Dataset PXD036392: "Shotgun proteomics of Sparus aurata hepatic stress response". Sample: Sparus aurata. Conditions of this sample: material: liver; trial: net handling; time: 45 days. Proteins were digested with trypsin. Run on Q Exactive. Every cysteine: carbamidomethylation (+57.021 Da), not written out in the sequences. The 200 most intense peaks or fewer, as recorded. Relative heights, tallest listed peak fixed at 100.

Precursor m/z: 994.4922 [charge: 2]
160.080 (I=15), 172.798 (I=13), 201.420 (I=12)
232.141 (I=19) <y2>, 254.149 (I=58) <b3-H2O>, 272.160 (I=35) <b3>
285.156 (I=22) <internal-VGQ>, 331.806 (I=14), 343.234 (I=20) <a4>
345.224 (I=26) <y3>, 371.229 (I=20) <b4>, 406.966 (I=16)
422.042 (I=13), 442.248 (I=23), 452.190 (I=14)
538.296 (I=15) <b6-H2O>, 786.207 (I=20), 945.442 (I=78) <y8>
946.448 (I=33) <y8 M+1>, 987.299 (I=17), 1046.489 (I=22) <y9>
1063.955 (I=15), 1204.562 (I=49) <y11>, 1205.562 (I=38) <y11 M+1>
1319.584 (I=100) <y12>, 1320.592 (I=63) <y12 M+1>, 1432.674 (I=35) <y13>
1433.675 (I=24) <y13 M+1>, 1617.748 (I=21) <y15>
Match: ASLVGQLN[Deamidated]GTTPICDDIGR
Confidence: 0.99
Formula: C82H138N24O31S; Share of listed intensity explained: 80%; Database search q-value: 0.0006; Source protein: Mitochondrial-processing peptidase subunit beta (UQCRC1, A0A671VLZ9); Protein positions: 467-485; Organism: Sparus aurata; Precursor neutral mass: 1986.970 Da; Order not shown by the fragments: A1-L3, G5-Q6, G9-T10, P12-D16, G18-R19